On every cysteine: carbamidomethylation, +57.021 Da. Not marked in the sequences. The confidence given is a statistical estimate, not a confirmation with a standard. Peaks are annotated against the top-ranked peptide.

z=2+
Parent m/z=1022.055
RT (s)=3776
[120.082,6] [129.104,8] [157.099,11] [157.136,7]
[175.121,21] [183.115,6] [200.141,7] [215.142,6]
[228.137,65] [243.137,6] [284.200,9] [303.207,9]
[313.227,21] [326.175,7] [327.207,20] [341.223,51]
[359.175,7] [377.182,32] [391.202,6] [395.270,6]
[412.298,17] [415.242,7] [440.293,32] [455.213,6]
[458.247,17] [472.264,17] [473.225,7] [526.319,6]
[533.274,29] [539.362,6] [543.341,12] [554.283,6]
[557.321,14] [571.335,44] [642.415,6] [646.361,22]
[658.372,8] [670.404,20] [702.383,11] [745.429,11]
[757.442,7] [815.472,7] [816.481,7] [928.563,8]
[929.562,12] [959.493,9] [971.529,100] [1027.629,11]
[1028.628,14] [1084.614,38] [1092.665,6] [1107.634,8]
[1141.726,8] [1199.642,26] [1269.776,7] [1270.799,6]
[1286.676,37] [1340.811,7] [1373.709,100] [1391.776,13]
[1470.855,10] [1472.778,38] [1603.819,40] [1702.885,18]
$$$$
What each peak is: y1 +R (175.121), y3 +SD (377.182), y5 +GV (533.274), y6 +L (646.361), y7 +V (745.429), y9 +PE (971.529), y10 +L (1084.614), y11 +D (1199.642), y12 +S (1286.676), y13 +S (1373.709), y14 +V (1472.778), y15 +M (1603.819), y16 +V (1702.885), b2 +GV (157.099), b3 +A (228.137), b4 +I (341.223), b5 +V (440.293), b6 +M (571.335), b7 +V (670.404), b8 +S (757.442), b10 +SD (959.493), y3-18 (359.175), a2 (129.104), a3 (200.141), a4 (313.227), a5 (412.298), a6 (543.341), int. VAI (284.200), int. DLP (326.175), int. AIVM (415.242)
Plausible peptides:
1. GVAIVMVSSDLPEVLGVSDR (99%)
PTMs: none | Molecular formula: C88H151N23O30S | Theoretical neutral mass: 2042.0718 Da | Matched intensity: 74% | Bonds covered: 15 of 19 | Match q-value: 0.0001 | Source protein: Sugar ABC transporter ATP-binding protein (RAK27_09705, A0AAW9JWE7) | Measured neutral mass: 2042.095 Da
Probably co-isolated: ELTEVEAQIVLINDAVGVK, 2+, precursor 1020.57. Ions: b2 (243.137), y3 (303.207), y7 (702.383), y8 (815.472), y9 (928.563), y10 (1027.629)

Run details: Sample conditions: material: bacterial cells; medium: meat simulation medium; time: exponential growth phase. Proteins were digested with trypsin. Acquisition: HCD on Q Exactive HF-X.